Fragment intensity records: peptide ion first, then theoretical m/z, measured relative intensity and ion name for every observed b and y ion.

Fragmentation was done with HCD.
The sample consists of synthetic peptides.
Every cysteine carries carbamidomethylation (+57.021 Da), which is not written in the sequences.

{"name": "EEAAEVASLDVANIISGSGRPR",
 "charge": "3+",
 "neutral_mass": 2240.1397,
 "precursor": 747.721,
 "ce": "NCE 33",
 "x": [175.1190, 259.0925, 272.1717, 330.1296, 358.6935, 401.1667, 415.2356, 428.2728, 485.2943, 528.7991, 530.2093, 564.3176, 613.8518, 629.2777, 671.3653, 716.3798, 727.9073, 771.4233, 806.9419, 829.4639, 856.4761, 920.9974, 942.5479, 956.5160, 992.0345, 1056.5908, 1127.6279, 1226.6964, 1341.7234],
 "abundance": [187, 2223, 590, 1541, 75, 724, 80, 44, 58, 215, 497, 346, 3145, 147, 1566, 284, 1119, 4714, 10000, 342, 6235, 3962, 59, 2385, 2581, 156, 170, 79, 121],
 "annotation": ["y_1", "b_2", "y_2", "b_3", "y_7^2", "b_4", "y_8^2", "y_3", "y_4", "y_10^2", "b_5", "y_11^2", "y_12^2", "b_6", "y_13^2", "y_7", "y_14^2", "y_15^2", "y_16^2", "y_8", "y_17^2", "y_18^2", "y_9", "y_19^2", "y_20^2", "y_10", "y_11", "y_12", "y_13"]}

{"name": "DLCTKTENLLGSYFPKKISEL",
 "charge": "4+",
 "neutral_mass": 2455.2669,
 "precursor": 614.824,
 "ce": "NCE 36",
 "x": [132.1019, 229.1183, 389.1489, 407.7553, 481.2895, 562.8212, 589.3555, 606.3372, 634.8479, 656.3665, 691.3900, 743.3926, 747.9319, 804.9534, 814.5033, 919.9985, 961.5717, 962.4247, 1268.6885],
 "abundance": [5459, 4949, 746, 2064, 1603, 777, 1506, 2510, 10000, 1158, 6572, 5435, 1562, 955, 6680, 1388, 1890, 1683, 709],
 "annotation": ["y_1", "b_2", "b_3", "y_7^2", "y_8^2", "y_9^2", "y_5", "y_10^2", "y_11^2", "y_17^3", "y_12^2", "y_19^3", "y_13^2", "y_14^2", "y_7", "y_16^2", "y_8", "b_8", "y_11"]}

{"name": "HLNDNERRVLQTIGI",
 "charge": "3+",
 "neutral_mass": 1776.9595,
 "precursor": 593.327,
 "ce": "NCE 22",
 "x": [132.1019, 189.1234, 251.1503, 480.2201, 528.3378, 592.8591, 649.8806, 688.3631, 723.3057, 738.8870, 764.4155, 795.4290, 820.9576, 823.9397],
 "abundance": [648, 2251, 1451, 1016, 1036, 10000, 2271, 241, 402, 923, 3701, 3811, 2886, 1654],
 "annotation": ["y_1", "y_2", "b_2", "b_4", "y_9^2", "y_10^2", "y_11^2", "b_11^2", "b_6", "b_12^2", "y_13^2", "b_13^2", "y_14^2", "b_14^2"]}

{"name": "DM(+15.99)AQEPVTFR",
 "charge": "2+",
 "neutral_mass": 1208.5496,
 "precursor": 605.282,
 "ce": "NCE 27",
 "x": [175.1190, 263.0696, 310.1818, 322.1874, 334.1067, 374.7030, 423.2350, 438.7323, 462.1653, 474.2509, 522.3035, 547.7686, 591.2079, 619.3562, 688.2607, 748.3988, 787.3291, 876.4574, 888.3768, 947.4945, 1035.4452],
 "abundance": [524, 6523, 181, 680, 2426, 14, 1447, 83, 1395, 101, 255, 221, 1521, 10000, 13, 5010, 125, 3735, 65, 6621, 17],
 "annotation": ["y_1", "b_2", "y_5^2", "y_2", "b_3", "y_6^2", "y_3", "y_7^2", "b_4", "y_8^2", "y_4", "y_9^2", "b_5", "y_5", "b_6", "y_6", "b_7", "y_7", "b_8", "y_8", "b_9"]}

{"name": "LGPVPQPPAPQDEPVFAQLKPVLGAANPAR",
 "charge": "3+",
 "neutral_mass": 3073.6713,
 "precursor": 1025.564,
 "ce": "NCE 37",
 "x": [171.1128, 175.1190, 229.1295, 268.1656, 343.2088, 367.2340, 457.2518, 464.2867, 483.2800, 528.2889, 547.3275, 592.3453, 599.3260, 656.3475, 689.3981, 703.4174, 769.4315, 776.9515, 857.4880, 868.4999, 875.0121, 939.5334, 965.5527, 997.0469, 1082.5994, 1093.6477, 1109.6025, 1145.1211, 1193.6475, 1197.6262, 1206.7317, 1242.1740, 1326.6688, 1334.7903, 1405.8274, 1522.7900, 1552.8959, 1651.9642, 1749.0170, 1878.0596, 1993.0865],
 "abundance": [125, 578, 47, 1917, 762, 1122, 296, 296, 97, 305, 548, 933, 285, 1536, 103, 97, 1075, 123, 446, 391, 593, 240, 10000, 119, 58, 1705, 1094, 233, 366, 62, 836, 2976, 259, 623, 673, 50, 491, 90, 868, 294, 76],
 "annotation": ["b_2", "y_1", "y_4^2", "b_3", "y_3", "b_4", "y_4", "b_5", "y_10^2", "y_5", "y_11^2", "b_6", "y_6", "y_7", "b_7", "y_14^2", "y_8", "y_15^2", "b_9", "y_9", "y_17^2", "y_18^2", "y_10", "y_19^2", "b_11", "y_11", "y_21^2", "y_22^2", "y_23^2", "b_12", "y_12", "y_24^2", "b_13", "y_13", "y_14", "b_15", "y_15", "y_16", "y_17", "y_18", "y_19"]}

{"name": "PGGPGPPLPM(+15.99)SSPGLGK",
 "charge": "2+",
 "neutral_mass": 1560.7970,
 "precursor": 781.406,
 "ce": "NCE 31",
 "x": [147.1128, 155.0815, 204.1343, 212.1030, 309.1557, 317.2183, 366.1772, 374.2398, 463.2299, 471.2926, 550.2944, 558.3246, 598.8208, 627.3315, 673.3668, 675.8579, 704.3687, 732.8794, 889.4448, 917.4550, 1091.5190, 1099.5817, 1196.6344, 1358.6772],
 "abundance": [3845, 4246, 5522, 3967, 1368, 1382, 6094, 1201, 2379, 9956, 739, 1559, 8159, 862, 8848, 6323, 4990, 1011, 10000, 1050, 1655, 3333, 4521, 917],
 "annotation": ["y_1", "b_2", "y_2", "b_3", "b_4", "y_3", "b_5", "y_4", "b_6", "y_5", "y_11^2", "y_6", "y_12^2", "y_13^2", "b_8", "y_14^2", "y_15^2", "y_16^2", "y_9", "b_10", "b_12", "y_11", "y_12", "b_15"]}

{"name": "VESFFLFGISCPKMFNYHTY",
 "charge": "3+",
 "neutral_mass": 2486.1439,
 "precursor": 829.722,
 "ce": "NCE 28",
 "x": [182.0812, 229.1183, 283.1288, 316.1503, 420.1878, 463.2187, 583.2511, 600.7789, 610.2871, 680.7943, 697.2940, 723.3712, 724.3103, 780.8524, 809.3630, 844.3624, 882.8973, 939.4393, 975.4029, 1012.9735, 1086.5077, 1103.4979, 1130.0237, 1194.5450, 1200.5507, 1360.5813, 1447.6133, 1560.6974, 1617.7189, 1764.7872],
 "abundance": [279, 10000, 756, 3250, 2311, 559, 681, 382, 505, 641, 735, 240, 1287, 697, 3293, 710, 4773, 2578, 597, 2566, 714, 268, 2255, 324, 2544, 767, 1813, 229, 959, 421],
 "annotation": ["y_1", "b_2", "y_2", "b_3", "y_3", "b_4", "y_4", "y_9^2", "b_5", "y_10^2", "y_5", "b_6", "y_11^2", "y_12^2", "y_13^2", "y_6", "y_14^2", "y_15^2", "y_7", "y_16^2", "y_17^2", "y_8", "y_18^2", "y_19^2", "y_9", "y_10", "y_11", "y_12", "y_13", "y_14"]}

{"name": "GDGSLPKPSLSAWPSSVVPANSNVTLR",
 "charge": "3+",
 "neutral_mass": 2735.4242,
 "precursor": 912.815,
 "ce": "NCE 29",
 "x": [173.0557, 175.1190, 230.0771, 288.2030, 317.1092, 389.2507, 430.1932, 486.2671, 488.3191, 520.2745, 527.2460, 535.8013, 555.7931, 602.3621, 648.8328, 655.3409, 689.3940, 697.3591, 720.8939, 740.8752, 752.3937, 784.3912, 803.4370, 813.9335, 833.9254, 849.4521, 874.4741, 883.4596, 952.5098, 971.5269, 1039.5419, 1070.5953, 1110.5790, 1154.1265, 1169.6637, 1256.6957, 1296.6583, 1343.7278, 1440.7805, 1666.8435, 1765.9119],
 "abundance": [33, 252, 51, 103, 133, 226, 354, 2125, 69, 83, 65, 535, 168, 123, 518, 155, 263, 385, 653, 157, 77, 114, 515, 164, 129, 151, 439, 135, 162, 10000, 216, 2167, 1478, 64, 397, 302, 2356, 352, 1168, 112, 141],
 "annotation": ["b_2", "y_1", "b_3", "y_2", "b_4", "y_3", "b_5", "y_9^2", "y_4", "b_11^2", "b_6", "y_10^2", "b_12^2", "y_5", "b_13^2", "b_7", "y_6", "b_14^2", "y_14^2", "b_15^2", "b_8", "b_16^2", "y_7", "y_15^2", "b_17^2", "y_16^2", "y_8", "b_18^2", "b_10", "y_9", "b_11", "y_10", "b_12", "y_22^2", "y_11", "y_12", "b_13", "y_13", "y_14", "b_17", "b_18"]}

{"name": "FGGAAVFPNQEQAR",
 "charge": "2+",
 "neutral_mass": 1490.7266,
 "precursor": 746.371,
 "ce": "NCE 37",
 "x": [175.1190, 205.0972, 246.1561, 262.1186, 333.1557, 374.2146, 404.1928, 421.7094, 495.2436, 503.2572, 503.2613, 631.3158, 745.3588, 842.4115, 989.4799, 989.4839, 1088.5483, 1159.5854, 1230.6226, 1287.6440, 1344.6655],
 "abundance": [1124, 1403, 406, 3716, 1842, 1177, 2354, 756, 250, 934, 934, 474, 876, 10000, 6689, 6689, 2649, 1475, 141, 133, 161],
 "annotation": ["y_1", "b_2", "y_2", "b_3", "b_4", "y_3", "b_5", "y_7^2", "y_8^2", "y_4", "b_6", "y_5", "y_6", "y_7", "y_8", "b_10", "y_9", "y_10", "y_11", "y_12", "y_13"]}

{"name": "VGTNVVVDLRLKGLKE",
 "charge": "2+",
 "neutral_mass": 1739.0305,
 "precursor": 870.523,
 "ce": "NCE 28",
 "x": [148.0604, 258.1448, 276.1554, 372.1878, 389.2395, 446.2609, 471.2562, 478.8162, 570.3246, 574.3559, 669.3930, 676.4064, 684.9323, 687.4399, 732.9485, 741.9537, 784.4199, 792.4776, 796.9960, 820.9883, 843.5411, 956.6251, 1053.6051, 1071.6521, 1170.7205, 1269.7889, 1294.7842, 1368.8573, 1464.8896],
 "abundance": [531, 738, 4619, 5156, 600, 4976, 7271, 473, 2903, 1165, 792, 571, 663, 638, 1711, 1379, 1957, 2876, 10000, 2646, 1189, 7017, 956, 4204, 6797, 8711, 3801, 1145, 1824],
 "annotation": ["y_1", "b_3", "y_2", "b_4", "y_3", "y_4", "b_5", "y_8^2", "b_6", "y_5", "b_7", "b_13^2", "y_12^2", "y_6", "b_14^2", "y_13^2", "b_8", "y_14^2", "b_15^2", "y_15^2", "y_7", "y_8", "b_10", "y_9", "y_10", "y_11", "b_12", "y_12", "b_14"]}

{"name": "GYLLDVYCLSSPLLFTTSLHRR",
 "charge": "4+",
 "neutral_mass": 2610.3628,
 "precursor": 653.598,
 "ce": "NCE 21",
 "x": [221.0921, 334.1761, 447.2602, 447.5981, 476.6088, 505.6194, 509.2831, 543.3141, 562.2871, 565.8251, 596.6577, 622.3671, 651.0121, 661.3555, 670.8935, 684.0349, 714.4095, 722.3773, 757.9255, 760.0720, 797.7666, 814.4676, 824.4189, 894.4829, 976.0145, 984.4495, 1083.0623],
 "abundance": [2128, 2979, 656, 1949, 436, 265, 352, 527, 461, 367, 1771, 530, 2062, 1936, 5732, 412, 3772, 673, 10000, 1935, 1927, 4949, 709, 3159, 1204, 1235, 457],
 "annotation": ["b_2", "b_3", "b_4", "y_11^3", "y_12^3", "y_13^3", "y_8^2", "y_14^3", "b_5", "y_9^2", "y_15^3", "y_10^2", "y_16^3", "b_6", "y_11^2", "y_17^3", "y_12^2", "y_18^3", "y_13^2", "y_19^3", "y_20^3", "y_14^2", "b_7", "y_15^2", "y_16^2", "b_8", "y_18^2"]}

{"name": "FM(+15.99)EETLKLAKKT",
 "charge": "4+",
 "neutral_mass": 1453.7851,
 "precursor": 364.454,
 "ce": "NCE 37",
 "x": [120.0655, 224.1499, 248.1605, 280.6920, 295.1111, 344.7394, 376.2554, 401.2815, 424.1537, 447.2926, 451.8053, 516.3266, 553.1963, 560.3766, 688.4716, 801.5557],
 "abundance": [4404, 288, 10000, 977, 6338, 1791, 3691, 1192, 3245, 4666, 677, 404, 586, 4807, 2632, 838],
 "annotation": ["y_1", "y_4^2", "y_2", "y_5^2", "b_2", "y_6^2", "y_3", "y_7^2", "b_3", "y_4", "y_8^2", "y_9^2", "b_4", "y_5", "y_6", "y_7"]}

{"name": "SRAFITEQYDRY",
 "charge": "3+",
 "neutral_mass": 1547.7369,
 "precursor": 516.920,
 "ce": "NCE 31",
 "x": [182.0812, 231.6266, 244.1404, 288.1686, 308.6399, 315.1775, 338.1823, 338.6925, 372.6692, 403.2138, 437.1905, 453.2092, 462.2459, 487.7143, 575.3300, 616.2725, 676.3777, 684.3387, 744.3311, 805.4203, 873.3737, 933.4789, 974.4214],
 "abundance": [2957, 73, 450, 124, 771, 629, 3774, 2273, 293, 540, 107, 6221, 8330, 79, 8511, 10000, 3433, 144, 6777, 2544, 2551, 883, 947],
 "annotation": ["y_1", "b_4^2", "b_2", "b_5^2", "y_4^2", "b_3", "y_2", "b_6^2", "y_5^2", "b_7^2", "y_6^2", "y_3", "b_4", "y_7^2", "b_5", "y_4", "b_6", "b_11^2", "y_5", "b_7", "y_6", "b_8", "y_7"]}